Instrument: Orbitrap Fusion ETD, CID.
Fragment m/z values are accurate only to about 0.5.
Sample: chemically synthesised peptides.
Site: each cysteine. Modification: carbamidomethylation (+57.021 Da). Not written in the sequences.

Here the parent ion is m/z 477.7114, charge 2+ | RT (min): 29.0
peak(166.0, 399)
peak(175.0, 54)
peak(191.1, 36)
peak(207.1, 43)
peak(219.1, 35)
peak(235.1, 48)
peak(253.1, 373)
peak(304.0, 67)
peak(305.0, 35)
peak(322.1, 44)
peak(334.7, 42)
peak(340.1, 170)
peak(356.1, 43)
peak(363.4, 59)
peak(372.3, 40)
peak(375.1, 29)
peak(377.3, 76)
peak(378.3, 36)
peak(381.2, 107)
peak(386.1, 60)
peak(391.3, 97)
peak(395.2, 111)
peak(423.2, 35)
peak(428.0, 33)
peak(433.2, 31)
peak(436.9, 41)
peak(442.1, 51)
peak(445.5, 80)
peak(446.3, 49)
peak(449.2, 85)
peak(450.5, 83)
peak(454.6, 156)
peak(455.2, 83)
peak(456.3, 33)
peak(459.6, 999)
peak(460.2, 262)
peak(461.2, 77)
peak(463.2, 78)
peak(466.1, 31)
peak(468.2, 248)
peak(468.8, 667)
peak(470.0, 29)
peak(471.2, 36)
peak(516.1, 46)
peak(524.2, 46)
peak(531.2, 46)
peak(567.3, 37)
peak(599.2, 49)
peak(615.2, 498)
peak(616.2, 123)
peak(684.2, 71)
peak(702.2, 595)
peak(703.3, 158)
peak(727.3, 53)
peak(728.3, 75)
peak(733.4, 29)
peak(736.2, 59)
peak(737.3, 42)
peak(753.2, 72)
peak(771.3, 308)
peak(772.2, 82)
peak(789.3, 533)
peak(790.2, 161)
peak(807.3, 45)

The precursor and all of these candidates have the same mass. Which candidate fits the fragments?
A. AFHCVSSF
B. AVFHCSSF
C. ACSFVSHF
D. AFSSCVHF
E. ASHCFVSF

Final answer: A, AFHCVSSF.

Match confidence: 99%
Annotation:
468.8 parent-H2O²⁺
702.2 b6
789.3 b7
615.2 b5
166.0 y1
253.1 y2
771.3 b7-H2O
340.1 y3
790.2 b7+i
703.3 b6+i
616.2 b5+i
395.2 b7²⁺
772.2 b7-H2O+i
684.2 b6-H2O
736.2 y6
599.2 y5
235.1 y2-H2O
516.1 b4
322.1 y3-H2O
356.1 b3
191.1 a2
219.1 b2